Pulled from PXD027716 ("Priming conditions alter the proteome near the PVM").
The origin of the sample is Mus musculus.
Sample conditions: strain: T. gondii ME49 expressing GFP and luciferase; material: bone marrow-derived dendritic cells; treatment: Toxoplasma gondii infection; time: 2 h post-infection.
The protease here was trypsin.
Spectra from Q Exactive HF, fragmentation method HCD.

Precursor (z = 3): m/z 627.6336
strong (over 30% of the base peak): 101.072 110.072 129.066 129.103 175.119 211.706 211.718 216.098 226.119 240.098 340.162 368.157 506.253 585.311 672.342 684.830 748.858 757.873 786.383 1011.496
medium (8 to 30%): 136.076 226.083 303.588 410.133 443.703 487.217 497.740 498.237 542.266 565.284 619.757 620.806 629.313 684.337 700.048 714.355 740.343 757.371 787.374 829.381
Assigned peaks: [(240.098, "b2"), (368.157, "b3"), (101.072, "imm Q"), (684.830, "y11-NH3 2+"), (340.162, "a3"), (748.858, "y12-NH3 2+"), (757.873, "y12 2+ isotope"), (129.103, "y1-H2O"), (620.806, "y10-NH3 2+"), (629.313, "y10 2+"), (565.284, "y9 2+"), (757.371, "y12 2+"), (684.337, "y11-H2O 2+")]
Candidates:
* [-17.0265]-QQQQQQQQQRPESEK: highly likely, 90%
Calculated mass: 1879.8773 Da
Error: +0.9 ppm
Neutral mass: 1879.879 Da
Residues whose order the peaks leave open: Q1-Q2, Q7-K15